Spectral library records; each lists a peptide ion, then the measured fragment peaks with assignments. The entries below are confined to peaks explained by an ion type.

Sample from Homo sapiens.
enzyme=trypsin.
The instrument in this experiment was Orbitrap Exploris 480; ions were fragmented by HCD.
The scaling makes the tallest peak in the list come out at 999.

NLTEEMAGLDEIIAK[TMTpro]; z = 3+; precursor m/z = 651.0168
mass 143.118 y 45 assignment int GL-CO
mass 171.113 y 52 assignment int GL
mass 200.139 y 322 assignment a2
mass 215.139 y 42 assignment int LT
mass 228.134 y 155 assignment b2
mass 229.118 y 42 assignment int LD
mass 231.097 y 70 assignment int TE
mass 245.077 y 174 assignment int DE
mass 259.092 y 49 assignment int EE
mass 286.139 y 63 assignment int GLD
mass 305.214 y 56 assignment intact tag
mass 311.171 y 74 assignment b3-H2O
mass 329.182 y 40 assignment b3
mass 357.177 y 61 assignment int AGLD
mass 358.161 y 50 assignment int LDE
mass 360.140 y 105 assignment int TEE
mass 440.214 y 53 assignment b4-H2O
mass 451.320 y 599 assignment y1
mass 522.357 y 999 assignment y2
mass 569.255 y 40 assignment b5-H2O
mass 587.267 y 79 assignment b5
mass 635.441 y 446 assignment y3
mass 718.307 y 51 assignment b6
mass 748.524 y 43 assignment y4
mass 789.344 y 39 assignment b7
mass 829.339 y 56 assignment b8-NH3
mass 846.366 y 53 assignment b8
Chance of being right: 99%

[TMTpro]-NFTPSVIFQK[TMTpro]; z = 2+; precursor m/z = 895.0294
mass 120.081 y 256 assignment immonium F
mass 181.097 y 407 assignment int TP-H2O
mass 199.108 y 354 assignment int TP
mass 266.150 y 192 assignment int PSV-H2O
mass 284.160 y 257 assignment int PSV
mass 305.214 y 785 assignment intact tag
mass 419.257 y 920 assignment b1
mass 451.320 y 999 assignment y1
mass 538.330 y 411 assignment a2
mass 566.326 y 783 assignment b2
mass 579.378 y 335 assignment y2
mass 639.379 y 298 assignment a3
mass 667.373 y 941 assignment b3
mass 726.447 y 565 assignment y3
mass 839.530 y 258 assignment y4
mass 851.457 y 318 assignment b5
mass 922.529 y 172 assignment a6
mass 932.515 y 163 assignment b6-H2O
mass 950.528 y 384 assignment b6
mass 1063.610 y 256 assignment b7
mass 1122.687 y 444 assignment y7
Chance of being right: 99%

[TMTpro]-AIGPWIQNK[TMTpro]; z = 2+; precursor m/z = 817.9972
mass 305.214 y 590 assignment intact tag
mass 341.160 y 159 assignment int GPW
mass 348.256 y 292 assignment a1
mass 376.251 y 999 assignment b1
mass 451.319 y 794 assignment y1
mass 489.335 y 510 assignment b2
mass 546.357 y 340 assignment b3
mass 565.362 y 311 assignment y2
mass 676.392 y 154 assignment y3-NH3
mass 693.421 y 336 assignment y3
mass 801.494 y 258 assignment a5
mass 806.505 y 198 assignment y4
mass 829.489 y 309 assignment b5
mass 942.573 y 182 assignment b6
mass 1089.636 y 185 assignment y6
mass 1146.658 y 210 assignment y7
Chance of being right: 99%